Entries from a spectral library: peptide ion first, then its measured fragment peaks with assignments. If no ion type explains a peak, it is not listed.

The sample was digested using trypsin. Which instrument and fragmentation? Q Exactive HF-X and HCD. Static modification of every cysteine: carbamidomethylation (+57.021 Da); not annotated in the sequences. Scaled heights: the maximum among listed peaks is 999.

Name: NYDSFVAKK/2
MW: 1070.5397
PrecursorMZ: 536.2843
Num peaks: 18
120.083 168 immonium F
129.104 779 y1-18
130.088 291 y1-17
136.078 952 immonium Y
147.115 539 y1
250.122 999 a2
275.211 130 y2
278.117 192 b2
332.128 76 int DSF-18
346.249 190 y3
350.139 100 int DSF
397.733 77 y7^2+
449.208 129 int DSFV
479.264 110 y8^2+
527.779 112 prec-17^2+
679.425 266 y6
794.453 708 y7
957.508 90 y8
Chance of being right: 99%

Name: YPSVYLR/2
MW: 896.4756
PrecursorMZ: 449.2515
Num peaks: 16
136.078 950 immonium Y
175.122 182 y1
233.132 192 a2
261.127 105 b2
266.153 43 int PSV-18
284.165 35 int PSV
288.206 42 y2
310.185 42 y5-18^2+
348.160 42 b3
367.719 682 y6^2+
434.246 36 y3-17
451.273 244 y3
550.343 281 y4
619.366 117 y5-18
637.376 999 y5
734.429 425 y6
Chance of being right: 99%

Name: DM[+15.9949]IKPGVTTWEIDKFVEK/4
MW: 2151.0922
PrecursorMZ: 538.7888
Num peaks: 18
104.055 243 immonium M
120.083 999 immonium F
129.104 817 y1-18
130.067 124 y2-17^2+
130.088 206 y1-17
147.115 195 y1
159.094 899 immonium W
263.073 233 b2
522.299 126 y4
522.788 151 prec-64^4+
523.039 124 prec-64^4+ isotope
597.322 196 y9^2+
647.845 139 y10^2+
698.369 177 y11^2+
765.422 142 y6
824.949 151 y14^2+
878.508 126 y7
1007.559 124 y8
Chance of being right: 99%

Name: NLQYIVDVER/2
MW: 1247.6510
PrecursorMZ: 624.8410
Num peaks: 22
101.073 373 immonium Q
136.078 43 immonium Y
175.121 182 y1
200.142 983 a2
228.138 352 b2
242.154 67 int LQ
264.139 71 int QY-28
292.133 62 int QY
304.166 51 y2
338.187 52 b3-18
339.171 86 b3-17
356.197 441 b3
403.236 260 y3
405.219 40 int LQY
502.272 256 y8-18^2+
518.261 256 y4
617.334 517 y5
730.419 627 y6
893.485 999 y7
1003.541 60 y8-18
1004.521 184 y8-17
1021.545 564 y8
Chance of being right: 99%